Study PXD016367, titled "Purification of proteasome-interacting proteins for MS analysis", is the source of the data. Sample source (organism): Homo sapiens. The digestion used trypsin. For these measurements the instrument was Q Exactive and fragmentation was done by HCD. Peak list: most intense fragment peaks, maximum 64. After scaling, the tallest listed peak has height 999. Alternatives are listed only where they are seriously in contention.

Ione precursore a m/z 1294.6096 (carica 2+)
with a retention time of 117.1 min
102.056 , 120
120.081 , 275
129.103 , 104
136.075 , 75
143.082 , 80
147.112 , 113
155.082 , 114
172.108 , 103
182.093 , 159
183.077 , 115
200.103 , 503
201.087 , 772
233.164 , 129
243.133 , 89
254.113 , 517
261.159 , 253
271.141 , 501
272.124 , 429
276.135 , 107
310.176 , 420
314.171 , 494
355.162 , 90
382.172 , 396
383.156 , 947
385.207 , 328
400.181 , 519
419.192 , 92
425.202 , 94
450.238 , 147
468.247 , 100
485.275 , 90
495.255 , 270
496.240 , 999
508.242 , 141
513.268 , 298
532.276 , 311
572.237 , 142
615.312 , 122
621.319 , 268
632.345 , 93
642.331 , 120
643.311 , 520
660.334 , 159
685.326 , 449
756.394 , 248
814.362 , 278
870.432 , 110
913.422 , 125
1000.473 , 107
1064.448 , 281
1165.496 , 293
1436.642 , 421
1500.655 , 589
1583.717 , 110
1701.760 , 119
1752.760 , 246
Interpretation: QAAELFLDTVSTFTSYELM[+15.9949]DYK
Certainty: confident
Close rivals: none
PTMs: oxidation on M19 | Formula: C117H174N24O40S | Error: +0.3 ppm | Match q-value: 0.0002 | Protein: 26S proteasome non-ATPase regulatory subunit 6 (PSMD6, Q15008) | Order not shown by the fragments: Q1-A2, L7-V10, S11-F13, S15-Y16
Fragment annotation: y1 at 147.112, y2 at 310.176, y3 at 425.202, y4 at 572.237, y5 at 685.326, y6 at 814.362, y8 at 1064.448, y9 at 1165.496, y12 at 1500.655, b2 at 200.103, b3 at 271.141, b4 at 400.181, b5 at 513.268, b6 at 660.334, y1-H2O at 129.103, y4-CH4SO at 508.242, y5-CH4SO at 621.319, y7-CH4SO at 913.422, b2-H2O at 182.093, b2-NH3 at 183.077, b3-NH3 at 254.113, b4-H2O at 382.172, b4-NH3 at 383.156, b5-H2O at 495.255, b5-NH3 at 496.240, b6-H2O at 642.331, b6-NH3 at 643.311, b7-NH3 at 756.394, b8-H2O at 870.432, a2 at 172.108, AA internal at 143.082, AE internal at 201.087, LF-CO internal at 233.164, EL internal at 243.133, LF internal at 261.159, AAE internal at 272.124, AEL internal at 314.171, AAEL internal at 385.207, immonium E at 102.056, immonium F at 120.081, immonium Y at 136.075